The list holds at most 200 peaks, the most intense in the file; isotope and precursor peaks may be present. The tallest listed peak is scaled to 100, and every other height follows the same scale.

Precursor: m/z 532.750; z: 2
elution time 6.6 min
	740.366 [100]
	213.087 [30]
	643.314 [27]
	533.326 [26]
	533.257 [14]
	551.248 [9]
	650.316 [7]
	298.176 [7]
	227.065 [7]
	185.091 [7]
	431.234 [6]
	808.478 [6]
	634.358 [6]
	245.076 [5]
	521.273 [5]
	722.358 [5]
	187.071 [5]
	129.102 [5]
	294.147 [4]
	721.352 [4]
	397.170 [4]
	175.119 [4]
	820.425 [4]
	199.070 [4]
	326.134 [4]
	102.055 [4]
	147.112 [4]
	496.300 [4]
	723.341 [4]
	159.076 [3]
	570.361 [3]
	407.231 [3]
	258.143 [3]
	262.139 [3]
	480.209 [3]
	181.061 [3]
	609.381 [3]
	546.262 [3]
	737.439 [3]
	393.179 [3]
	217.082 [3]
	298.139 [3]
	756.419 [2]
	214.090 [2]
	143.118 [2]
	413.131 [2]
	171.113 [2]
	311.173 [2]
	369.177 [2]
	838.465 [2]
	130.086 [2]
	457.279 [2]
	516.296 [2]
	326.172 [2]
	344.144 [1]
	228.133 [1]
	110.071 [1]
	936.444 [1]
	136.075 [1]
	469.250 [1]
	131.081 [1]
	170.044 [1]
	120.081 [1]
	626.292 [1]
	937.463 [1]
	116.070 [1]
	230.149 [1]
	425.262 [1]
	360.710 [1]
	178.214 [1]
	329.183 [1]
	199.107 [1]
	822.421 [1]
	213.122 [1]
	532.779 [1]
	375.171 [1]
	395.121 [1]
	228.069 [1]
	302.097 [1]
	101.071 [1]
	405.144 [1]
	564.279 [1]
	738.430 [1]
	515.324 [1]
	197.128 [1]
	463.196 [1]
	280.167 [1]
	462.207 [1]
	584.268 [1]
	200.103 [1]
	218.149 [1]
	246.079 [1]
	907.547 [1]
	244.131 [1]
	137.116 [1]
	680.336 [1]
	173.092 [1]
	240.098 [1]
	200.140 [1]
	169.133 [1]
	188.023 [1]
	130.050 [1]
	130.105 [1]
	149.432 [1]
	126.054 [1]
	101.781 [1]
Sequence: EDVAVASMDK (confidence 99%)
Mods: none | Calculated mass: 1063.4856 Da | Share of listed intensity explained: 18% | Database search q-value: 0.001 | Precursor neutral mass: 1063.485 Da | Residues the ladder does not order: E1-D2
Explained peaks:
ion	m/z
y5	551.25
y6	650.32
b2-H2O	227.07
b2	245.08
y1-H2O	129.10
y7	721.35
b4-H2O	397.17
y8	820.43
b3-H2O	326.13
a1	102.06
y1	147.11
y2	262.14
y4	480.21
y3	393.18
a2	217.08
y1-NH3	130.09
b3	344.14
y3-H2O	375.17
b2-H2O iso1	228.07
b2 iso1	246.08
y2-H2O	244.13
y1-H2O iso1	130.11

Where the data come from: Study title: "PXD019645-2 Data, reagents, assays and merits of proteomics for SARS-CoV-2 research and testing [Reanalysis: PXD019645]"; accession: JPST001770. Digested with trypsin. Acquisition was done on Orbitrap Fusion Lumos.